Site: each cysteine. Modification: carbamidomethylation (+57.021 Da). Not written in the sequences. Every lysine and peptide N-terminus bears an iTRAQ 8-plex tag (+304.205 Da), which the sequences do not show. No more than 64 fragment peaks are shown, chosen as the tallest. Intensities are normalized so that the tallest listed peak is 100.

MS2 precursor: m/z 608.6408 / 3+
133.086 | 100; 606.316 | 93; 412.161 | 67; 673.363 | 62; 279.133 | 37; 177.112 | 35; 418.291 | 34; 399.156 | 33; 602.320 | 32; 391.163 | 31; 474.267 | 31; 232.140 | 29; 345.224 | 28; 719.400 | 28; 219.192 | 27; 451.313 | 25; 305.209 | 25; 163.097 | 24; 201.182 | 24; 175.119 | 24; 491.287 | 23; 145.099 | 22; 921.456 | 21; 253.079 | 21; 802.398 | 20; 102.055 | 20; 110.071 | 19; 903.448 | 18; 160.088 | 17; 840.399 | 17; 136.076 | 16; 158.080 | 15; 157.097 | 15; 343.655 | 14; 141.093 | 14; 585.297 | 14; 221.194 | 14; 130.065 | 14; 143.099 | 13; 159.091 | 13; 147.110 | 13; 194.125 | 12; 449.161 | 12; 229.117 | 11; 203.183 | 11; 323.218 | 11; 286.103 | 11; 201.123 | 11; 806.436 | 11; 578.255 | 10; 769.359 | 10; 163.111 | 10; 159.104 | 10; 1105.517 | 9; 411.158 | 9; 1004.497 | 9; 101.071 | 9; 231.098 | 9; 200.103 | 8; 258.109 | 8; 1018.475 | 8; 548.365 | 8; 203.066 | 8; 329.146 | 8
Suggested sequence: WDLSDTEAQELGR (0.99)
Theoretical neutral mass: 1822.9004 Da
Backbone bonds with an ion: 12 of 12
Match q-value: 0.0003
Source protein: Proteasome subunit beta (C7M84_023237, A0A423U4H7)
Species: Penaeus vannamei
Stretches of unproven order: none
Peak labels: 101.071 Imm-Q, 102.055 Imm-E, 159.091 Imm-W, 175.119 y(1), 232.140 y(2), 305.209 tag ion, 329.146 int EAQ, 345.224 y(3), 474.267 y(4), 491.287 b(1), 585.297 y(5)-NH3, 602.320 y(5), 606.316 b(2), 673.363 y(6), 719.400 b(3), 802.398 y(7), 806.436 b(4), 903.448 y(8), 921.456 b(5), 1004.497 b(6)-H2O, 1018.475 y(9), 1105.517 y(10)

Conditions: Derived from Penaeus vannamei. Sample details: material: hepatopancreas; treatment: white spot syndrome virus infection; time: 12 h post infection. The proteins were cleaved with trypsin. Spectra from Q Exactive HF.